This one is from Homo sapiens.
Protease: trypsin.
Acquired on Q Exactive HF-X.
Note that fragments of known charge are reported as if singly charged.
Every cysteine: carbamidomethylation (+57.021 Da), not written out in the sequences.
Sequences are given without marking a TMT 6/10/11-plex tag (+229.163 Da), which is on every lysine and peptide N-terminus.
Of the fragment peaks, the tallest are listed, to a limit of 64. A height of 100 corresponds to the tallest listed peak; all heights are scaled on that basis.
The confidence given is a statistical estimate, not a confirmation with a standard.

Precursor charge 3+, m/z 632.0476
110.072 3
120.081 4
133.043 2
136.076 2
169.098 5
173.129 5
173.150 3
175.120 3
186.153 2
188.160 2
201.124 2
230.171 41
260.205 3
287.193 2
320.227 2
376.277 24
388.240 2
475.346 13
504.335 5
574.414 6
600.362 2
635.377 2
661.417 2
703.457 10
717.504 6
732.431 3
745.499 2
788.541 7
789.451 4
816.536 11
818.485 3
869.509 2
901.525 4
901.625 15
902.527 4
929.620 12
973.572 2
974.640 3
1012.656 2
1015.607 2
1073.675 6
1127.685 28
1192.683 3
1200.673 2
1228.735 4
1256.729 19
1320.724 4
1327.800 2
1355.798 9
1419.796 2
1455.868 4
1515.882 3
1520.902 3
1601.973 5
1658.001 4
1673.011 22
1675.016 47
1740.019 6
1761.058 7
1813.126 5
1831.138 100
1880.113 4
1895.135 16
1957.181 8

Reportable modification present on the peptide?
Yes, it is modified: oxidation on M6.

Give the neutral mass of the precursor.
Evaluating 3 × (m/z − 1.00728) gives 1893.121 Da.

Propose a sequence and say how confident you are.
GTKALM(ox)DEVVK
Conf.: high, 99%
Alternatives: none

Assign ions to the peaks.
376.277 y1, 475.346 y2, 574.414 y3, 703.457 y4, 818.485 y5, 287.193 b1, 388.240 b2, 745.499 b3, 816.536 b4, 929.620 b5, 1320.724 b8, 1419.796 b9, 901.525 y6-CH4SO, 1012.656 b6-CH4SO, 1127.685 b7-CH4SO, 1256.729 b8-CH4SO, 1355.798 b9-CH4SO, 717.504 a3, 788.541 a4, 901.625 a5, 230.171 tag ion, 902.527 y6-CH4SO+i